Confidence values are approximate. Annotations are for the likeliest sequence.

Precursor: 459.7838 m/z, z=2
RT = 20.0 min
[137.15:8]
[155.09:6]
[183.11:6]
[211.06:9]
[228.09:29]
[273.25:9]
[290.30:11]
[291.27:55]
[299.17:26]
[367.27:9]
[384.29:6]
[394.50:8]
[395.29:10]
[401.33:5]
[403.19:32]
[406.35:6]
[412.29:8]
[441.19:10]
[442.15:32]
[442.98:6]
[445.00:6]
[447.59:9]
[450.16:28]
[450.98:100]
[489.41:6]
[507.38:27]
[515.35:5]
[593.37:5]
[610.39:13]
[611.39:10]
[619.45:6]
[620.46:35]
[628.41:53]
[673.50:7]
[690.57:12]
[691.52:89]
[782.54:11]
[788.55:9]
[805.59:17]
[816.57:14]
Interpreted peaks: y1+ +K(+8.01) 155.09, y2+ +K(+8.01) 291.27, y3+ +D 406.35, y4+ +T 507.38, y5+ +L 620.46, y6+ +A 691.52, y7+ +N 805.59, y7++ 403.19, b2+ +LN 228.09, b3+ +A 299.17, b4+ +L 412.29, b6+ +TD 628.41, y1-H2O+ 137.15, y2-H2O+ 273.25, y4-H2O+ 489.41, y6-H2O+ 673.50, y7-NH3+ 788.55, b2-NH3+ 211.06, b4-NH3+ 395.29, b6-H2O+ 610.39, a4+ 384.29, parent-H2O++ 450.98
Proposed sequence: LNALTDK(+8.01)K(+8.01)
Confidence: 99%
Mods: a heavy SILAC label on K7 and a heavy SILAC label on K8
Formula: C27[13C]12H71N7[15N]4O13
Error: +1.5 ppm
Intensity explained: 74%
Organism: Staphylococcus aureus
Residues whose order the peaks leave open: none

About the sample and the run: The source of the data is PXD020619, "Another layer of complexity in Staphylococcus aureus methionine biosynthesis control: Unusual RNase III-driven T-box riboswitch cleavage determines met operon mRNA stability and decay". This sample is of Staphylococcus aureus subsp. aureus str. Newman origin. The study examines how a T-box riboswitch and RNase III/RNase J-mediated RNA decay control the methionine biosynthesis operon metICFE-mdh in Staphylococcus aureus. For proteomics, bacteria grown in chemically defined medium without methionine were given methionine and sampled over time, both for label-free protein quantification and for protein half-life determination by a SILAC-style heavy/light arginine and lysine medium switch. Protein digestion was performed with trypsin. Peptide fragmentation: CID. The fragment scans are low resolution (about ±0.5 m/z).